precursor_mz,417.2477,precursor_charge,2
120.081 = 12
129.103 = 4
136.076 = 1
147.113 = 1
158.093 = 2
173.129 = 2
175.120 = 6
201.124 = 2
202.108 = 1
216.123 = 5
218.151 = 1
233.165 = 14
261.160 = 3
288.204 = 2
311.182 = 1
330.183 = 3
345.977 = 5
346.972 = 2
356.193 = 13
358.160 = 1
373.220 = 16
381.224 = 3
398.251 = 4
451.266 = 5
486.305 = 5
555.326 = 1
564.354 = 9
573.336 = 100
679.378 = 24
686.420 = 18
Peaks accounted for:
y1+ +R	175.12
y3+ +PT	373.22
y4+ +I	486.31
y5+ +S	573.34
y6+ +L	686.42
b2+ +FL	261.16
y1-NH3+	158.09
y3-NH3+	356.19
y5-H2O+	555.33
b3-H2O+	330.18
a2+	233.17
int. LS-CO	173.13
int. LS	201.12
imm F	120.08
What it could be:
  FLSIPTR	0.99
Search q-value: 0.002 | Protein: AP2 domain transcription factor AP2XI-4 (BN1205_100890, B6K9N0) | Protein's organism: Toxoplasma gondii | Neutral mass: 832.481 Da | Order not fixed by the main ion series: P5-T6

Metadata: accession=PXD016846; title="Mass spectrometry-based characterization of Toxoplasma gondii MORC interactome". Species listed for the study: Toxoplasma gondii RH and Toxoplasma gondii PRU. Sample details: genotype: HA-Flag-tagged MORC, ku80 knockout; material: parasite cell extract, affinity purified eluate gel band; treatment: anti-FLAG pull-down of MORC. Protein cleavage by trypsin.